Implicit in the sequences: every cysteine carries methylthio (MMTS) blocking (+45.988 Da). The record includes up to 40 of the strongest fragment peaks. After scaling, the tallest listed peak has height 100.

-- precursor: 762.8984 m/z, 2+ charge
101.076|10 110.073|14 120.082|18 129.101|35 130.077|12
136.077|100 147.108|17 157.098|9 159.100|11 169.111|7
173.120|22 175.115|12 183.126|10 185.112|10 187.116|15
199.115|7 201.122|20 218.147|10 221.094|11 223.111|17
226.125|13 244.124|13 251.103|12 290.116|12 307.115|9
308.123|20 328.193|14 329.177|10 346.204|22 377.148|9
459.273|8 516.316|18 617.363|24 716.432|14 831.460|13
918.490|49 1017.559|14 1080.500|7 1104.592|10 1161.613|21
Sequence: LSYGSVSDVTGIQAK
Assignment confidence: very strong, 99%
Chemical formula: C66H109N17O24; Precursor mass error: -0.6 ppm; Share of listed intensity explained: 56%; Bonds covered: 10 of 14; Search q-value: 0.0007; Organism: Solanum tuberosum; Order not fixed by the main ion series: L1-S2, G11-Q13, A14-K15
Interpreted peaks: [(129.101, "y1-H2O+"), (136.077, "imm(Y)"), (201.122, "b2+"), (218.147, "y2+"), (221.094, "int(YG)"), (251.103, "int(SY)"), (290.116, "int(SYG-H2O)"), (308.123, "int(SYG)"), (516.316, "y5+"), (617.363, "y6+"), (716.432, "y7+"), (831.460, "y8+"), (918.490, "y9+"), (1017.559, "y10+"), (1104.592, "y11+"), (1161.613, "y12+")]

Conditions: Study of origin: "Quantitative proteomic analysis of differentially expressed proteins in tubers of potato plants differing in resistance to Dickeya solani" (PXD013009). Source organism: Solanum tuberosum. Conditions of this sample: material: tuber tissue. Peptides were produced with trypsin as the protease. Spectra were acquired on Q Exactive.